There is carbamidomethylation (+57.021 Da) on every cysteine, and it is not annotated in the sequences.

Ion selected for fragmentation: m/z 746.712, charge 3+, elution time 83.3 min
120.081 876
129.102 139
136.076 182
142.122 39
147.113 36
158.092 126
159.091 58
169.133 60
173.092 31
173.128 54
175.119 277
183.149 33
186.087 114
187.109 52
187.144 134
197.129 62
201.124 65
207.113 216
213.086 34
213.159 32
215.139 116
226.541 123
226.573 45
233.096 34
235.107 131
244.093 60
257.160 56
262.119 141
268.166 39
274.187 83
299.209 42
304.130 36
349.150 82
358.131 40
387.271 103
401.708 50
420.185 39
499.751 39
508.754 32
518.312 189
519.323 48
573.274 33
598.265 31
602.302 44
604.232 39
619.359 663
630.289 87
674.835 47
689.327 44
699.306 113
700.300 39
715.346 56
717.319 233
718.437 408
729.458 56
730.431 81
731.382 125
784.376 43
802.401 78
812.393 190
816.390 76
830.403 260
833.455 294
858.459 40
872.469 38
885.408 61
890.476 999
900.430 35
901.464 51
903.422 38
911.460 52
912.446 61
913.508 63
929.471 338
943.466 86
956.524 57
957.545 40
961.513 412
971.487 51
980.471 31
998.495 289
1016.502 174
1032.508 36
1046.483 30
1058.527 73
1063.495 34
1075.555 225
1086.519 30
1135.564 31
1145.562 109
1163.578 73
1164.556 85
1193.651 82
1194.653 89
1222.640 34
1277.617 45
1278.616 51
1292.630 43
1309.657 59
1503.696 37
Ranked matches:
1. ITYDHSIVSFNAGDVTMIVR	99%
Calculated monoisotopic mass: 2237.1151 Da
Matched intensity: 73%
Bond coverage: 15 of 19
Measured neutral mass: 2237.114 Da
Specificity: one end was not made by the enzyme
Order not fixed by the main ion series: I1-T2, Y3-H5, D14-V15
Annotated peaks: 120.08: immonium F, 136.08: immonium Y, 158.09: y1-17, 173.13: int(SI-28), 175.12: y1, 186.09: int(NA), 187.11: int(VS), 187.14: a2, 197.13: b2-18, 201.12: int(SI), 207.11: int(SF-28), 213.16: int(IV), 215.14: b2, 233.10: int(TM), 235.11: int(SF), 244.09: int(AGD), 257.16: y2-17, 262.12: int(FN), 274.19: y2, 349.15: int(SFN), 387.27: y3, 420.19: int(SFNA), 499.75: b9-18^2+, 508.75: b9^2+, 518.31: y4, 619.36: y5, 630.29: b5, 674.84: b12^2+, 689.33: a6, 699.31: b6-18, 717.32: b6, 812.39: b7-18, 830.40: b7, 833.46: y7, 872.47: y8-18, 890.48: y8, 911.46: b8-18, 929.47: b8, 961.51: y9, 998.50: b9-18, 1016.50: b9, 1032.51: b19^2+, 1058.53: y10-17, 1075.56: y10, 1145.56: b10-18, 1163.58: b10, 1277.62: b11, 1278.62: b11 iso1, 1292.63: y12-17, 1309.66: y12

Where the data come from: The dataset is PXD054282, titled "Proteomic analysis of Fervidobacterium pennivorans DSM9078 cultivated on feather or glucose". Organism of origin: Fervidobacterium pennivorans DSM 9078. Recorded for this sample: strain: DSM 9078; genome: CP003260. Proteins were cut into peptides with trypsin. Spectrometer: Orbitrap Exploris 480.